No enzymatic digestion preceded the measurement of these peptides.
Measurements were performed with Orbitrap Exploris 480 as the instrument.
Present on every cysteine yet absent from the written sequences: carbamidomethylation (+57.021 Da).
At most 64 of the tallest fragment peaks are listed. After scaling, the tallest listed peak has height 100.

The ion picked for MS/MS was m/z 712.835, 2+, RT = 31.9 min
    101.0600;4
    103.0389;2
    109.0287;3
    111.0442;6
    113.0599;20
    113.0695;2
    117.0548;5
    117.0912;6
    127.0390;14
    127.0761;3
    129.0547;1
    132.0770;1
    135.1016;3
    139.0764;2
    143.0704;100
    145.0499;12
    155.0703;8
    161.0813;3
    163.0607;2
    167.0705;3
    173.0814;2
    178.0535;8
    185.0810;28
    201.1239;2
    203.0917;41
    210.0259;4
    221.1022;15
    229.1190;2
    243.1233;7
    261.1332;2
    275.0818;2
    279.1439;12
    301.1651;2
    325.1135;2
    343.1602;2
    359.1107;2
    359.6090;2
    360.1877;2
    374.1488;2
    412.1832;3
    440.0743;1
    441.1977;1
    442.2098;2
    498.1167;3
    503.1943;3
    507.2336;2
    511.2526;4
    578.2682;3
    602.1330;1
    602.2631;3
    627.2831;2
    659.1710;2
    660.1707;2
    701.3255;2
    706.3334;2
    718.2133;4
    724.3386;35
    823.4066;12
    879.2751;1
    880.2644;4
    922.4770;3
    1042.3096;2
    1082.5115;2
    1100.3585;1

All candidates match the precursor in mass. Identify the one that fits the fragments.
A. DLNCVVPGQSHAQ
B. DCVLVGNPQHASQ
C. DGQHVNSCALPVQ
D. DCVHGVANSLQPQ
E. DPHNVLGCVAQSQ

(A)

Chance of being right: 0.99
Explained peaks:
y4: 442.21
y6: 627.28
y7: 724.34
y8: 823.41
y9: 922.48
y10: 1082.51
b2: 229.12
b3: 343.16
b4: 503.19
b5: 602.26
b6: 701.33
y7-H2O: 706.33
a2: 201.12